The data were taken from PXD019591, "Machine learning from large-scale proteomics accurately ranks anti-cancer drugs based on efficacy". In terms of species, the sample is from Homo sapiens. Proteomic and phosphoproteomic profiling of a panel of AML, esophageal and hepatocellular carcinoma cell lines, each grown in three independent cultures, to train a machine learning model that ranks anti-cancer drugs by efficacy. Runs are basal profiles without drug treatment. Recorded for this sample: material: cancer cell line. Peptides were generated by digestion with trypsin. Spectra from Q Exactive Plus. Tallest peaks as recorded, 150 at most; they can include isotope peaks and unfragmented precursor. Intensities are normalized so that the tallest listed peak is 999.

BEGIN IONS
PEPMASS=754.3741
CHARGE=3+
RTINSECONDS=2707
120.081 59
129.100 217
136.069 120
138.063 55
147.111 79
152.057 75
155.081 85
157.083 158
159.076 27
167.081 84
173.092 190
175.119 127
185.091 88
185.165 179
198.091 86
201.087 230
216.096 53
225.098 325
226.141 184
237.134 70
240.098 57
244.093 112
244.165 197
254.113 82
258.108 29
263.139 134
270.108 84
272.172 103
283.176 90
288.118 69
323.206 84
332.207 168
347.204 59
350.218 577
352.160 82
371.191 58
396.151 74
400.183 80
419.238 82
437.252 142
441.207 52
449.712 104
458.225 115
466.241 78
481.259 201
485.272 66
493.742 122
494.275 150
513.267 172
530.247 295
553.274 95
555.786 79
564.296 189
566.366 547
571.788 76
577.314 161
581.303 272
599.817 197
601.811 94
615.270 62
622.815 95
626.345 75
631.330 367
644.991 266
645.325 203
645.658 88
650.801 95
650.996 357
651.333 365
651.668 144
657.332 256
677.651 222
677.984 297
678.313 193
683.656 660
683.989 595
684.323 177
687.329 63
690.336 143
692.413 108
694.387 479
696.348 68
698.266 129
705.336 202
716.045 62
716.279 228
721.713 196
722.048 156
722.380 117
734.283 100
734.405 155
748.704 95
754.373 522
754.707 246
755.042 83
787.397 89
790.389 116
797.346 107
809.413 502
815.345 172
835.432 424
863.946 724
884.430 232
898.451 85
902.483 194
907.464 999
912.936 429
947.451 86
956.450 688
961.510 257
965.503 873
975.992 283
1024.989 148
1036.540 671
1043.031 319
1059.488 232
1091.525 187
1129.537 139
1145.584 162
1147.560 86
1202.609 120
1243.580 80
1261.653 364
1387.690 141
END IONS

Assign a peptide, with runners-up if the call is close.
#1 LVHSGPGKGS(+79.97)PQAGVDLSFATR (99%)

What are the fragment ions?
* 120.08 = imm(F)
* 155.08 = internal-GP
* 173.09 = internal-AT
* 175.12 = y_1
* 185.17 = a_2
* 225.10 = internal-HS
* 237.13 = internal-VH
* 283.18 = internal-PGK
* 332.21 = b_3-18
* 347.20 = y_3
* 350.22 = b_3
* 419.24 = b_4-18
* 437.25 = b_4
* 494.28 = b_5
* 564.30 = b_12-98(2+)
* 581.30 = y_5
* 599.82 = b_13-98(2+)
* 622.82 = y_12-17(2+)
* 631.33 = y_12(2+)
* 683.66 = y_20(3+)
* 683.99 = y_20(3+)+i
* 684.32 = y_20(3+)+2i
* 694.39 = y_6
* 721.71 = precursor-98(3+)
* 722.05 = precursor-98(3+)+i
* 722.38 = precursor-98(3+)+2i
* 748.70 = precursor-17(3+)
* 754.37 = precursor(3+)
* 754.71 = precursor(3+)+i
* 755.04 = precursor(3+)+2i
* 809.41 = y_7
* 835.43 = b_18-98(2+)
* 863.95 = y_18-98(2+)
* 884.43 = b_18(2+)
* 902.48 = b_10-98
* 907.46 = y_19-98(2+)
* 912.94 = y_18(2+)
* 947.45 = y_19-18(2+)
* 956.45 = y_19(2+)
* 965.50 = y_9
* 975.99 = y_20-98(2+)
* 1024.99 = y_20(2+)
* 1036.54 = y_10
* 1261.65 = y_12
* 1387.69 = y_14-98